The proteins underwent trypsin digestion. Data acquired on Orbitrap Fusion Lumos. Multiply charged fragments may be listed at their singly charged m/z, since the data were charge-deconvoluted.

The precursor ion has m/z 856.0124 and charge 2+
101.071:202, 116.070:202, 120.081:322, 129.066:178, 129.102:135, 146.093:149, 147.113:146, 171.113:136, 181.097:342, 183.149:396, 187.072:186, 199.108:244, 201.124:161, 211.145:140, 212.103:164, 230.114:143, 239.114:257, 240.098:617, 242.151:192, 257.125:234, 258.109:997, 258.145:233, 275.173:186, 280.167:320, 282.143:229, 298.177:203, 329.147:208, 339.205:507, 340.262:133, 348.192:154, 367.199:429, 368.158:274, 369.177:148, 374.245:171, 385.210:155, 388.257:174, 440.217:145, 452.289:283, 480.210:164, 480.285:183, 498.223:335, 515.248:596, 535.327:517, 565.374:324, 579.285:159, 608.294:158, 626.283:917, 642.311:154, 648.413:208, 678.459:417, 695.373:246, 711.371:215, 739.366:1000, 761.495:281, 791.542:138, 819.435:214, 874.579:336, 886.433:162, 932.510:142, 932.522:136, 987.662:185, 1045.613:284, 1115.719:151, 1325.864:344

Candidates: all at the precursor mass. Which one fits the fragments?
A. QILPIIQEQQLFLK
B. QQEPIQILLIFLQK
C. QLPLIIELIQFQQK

The peptide is QQEPIQILLIFLQK (B). Matches among the b and y ions: 6 for A, 11 for B and 7 for C.

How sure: 0.99
Identified fragments:
a1: 101.071
imm(F): 120.081
y1-H2O: 129.102
y1: 147.113
b2-H2O: 239.114
b2-NH3: 240.098
b2: 257.125
y2-NH3: 258.145
y2: 275.173
internal-PIQ: 339.205
internal-ILL: 340.262
b3-H2O: 368.158
internal-LIF: 374.245
y3: 388.257
internal-PIQI: 452.289
y4: 535.327
internal-PIQIL: 565.374
b5-NH3: 579.285
y5: 648.413
internal-PIQILL: 678.459
y6: 761.495
b7-H2O: 819.435
y7: 874.579
b8-H2O: 932.522
y8: 987.662
b9-H2O: 1045.613
y9: 1115.719
y11: 1325.864